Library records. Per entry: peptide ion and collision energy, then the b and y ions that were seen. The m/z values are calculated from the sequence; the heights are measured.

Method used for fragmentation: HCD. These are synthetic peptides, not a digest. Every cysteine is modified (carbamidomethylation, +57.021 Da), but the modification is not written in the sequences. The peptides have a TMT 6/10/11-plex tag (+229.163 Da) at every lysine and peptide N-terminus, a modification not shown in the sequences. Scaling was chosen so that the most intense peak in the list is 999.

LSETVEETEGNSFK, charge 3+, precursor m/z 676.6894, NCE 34
343.254 70 b1
376.276 999 y1
523.344 549 y2
559.329 150 b3
610.376 370 y3
660.377 509 b4
724.419 180 y4
759.445 609 b5
781.441 460 y5
888.488 529 b6
910.483 140 y6
1011.531 80 y7
1017.530 330 b7
1118.578 60 b8
1247.620 60 b9

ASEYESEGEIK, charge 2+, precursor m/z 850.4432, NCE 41
301.207 679 b1
376.276 999 y1
388.239 440 b2
489.360 509 y2
517.282 919 b3
618.402 70 y3
675.424 380 y4
680.345 420 b4
804.466 130 y5
809.388 569 b5
891.498 220 y6
896.420 230 b6
1020.541 110 y7
1025.463 250 b7
1082.484 200 b8
1211.526 340 b9
1324.611 90 b10
1399.679 70 y10

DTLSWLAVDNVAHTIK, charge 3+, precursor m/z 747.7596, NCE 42
345.197 180 b1
364.237 130 y4++
376.276 939 y1
399.755 20 y5++
446.245 240 b2
489.360 739 y2
559.329 390 b3
590.407 999 y3
613.359 20 y9++
646.361 939 b4
727.466 410 y4
798.503 310 y5
832.440 929 b5
897.572 30 y6
945.524 470 b6
1011.615 40 y7
1016.561 420 b7
1115.630 80 b8
1126.642 40 y8
1225.710 20 y9
1230.657 120 b9
1296.747 20 y10
1344.700 70 b10
1443.768 20 b11
1514.805 20 b12

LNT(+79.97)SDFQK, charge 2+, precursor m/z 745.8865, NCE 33
343.254 709 b1
376.276 619 y1
457.297 480 b2
504.334 200 y2
638.311 50 b3
651.403 999 y3
766.430 160 y4
840.370 210 b5
853.462 659 y5
987.439 30 b6
1115.497 40 b7
1148.519 30 y7

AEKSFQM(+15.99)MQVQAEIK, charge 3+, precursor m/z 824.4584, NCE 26
301.207 45 b1
376.276 465 y1
394.258 34 b3++
409.253 34 y5++
430.250 57 b2
437.774 34 b4++
458.787 23 y6++
489.360 363 y2
511.308 102 b5++
575.337 284 b6++
588.336 11 y8++
618.402 420 y3
648.855 182 b7++
661.854 23 y9++
689.440 659 y4
714.375 352 b8++
725.883 11 y10++
778.404 988 b9++
817.498 840 y5
827.938 999 b10++
874.540 11 b4
891.968 568 b11++
916.567 409 y6
927.486 318 b12++
992.008 340 b13++
1021.563 68 y13++
1044.625 159 y7
1048.550 148 b14++
1086.084 34 y14++
1175.666 68 y8
1296.702 11 b7
1322.701 23 y9
1427.743 23 b8
1450.760 11 y10
1555.801 23 b9
1654.870 23 b10

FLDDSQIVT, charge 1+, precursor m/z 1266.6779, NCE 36
377.239 569 b1
490.323 250 b2
605.350 609 b3
720.377 999 b4
807.409 400 b5
935.467 749 b6
1048.551 170 b7
1147.620 40 b8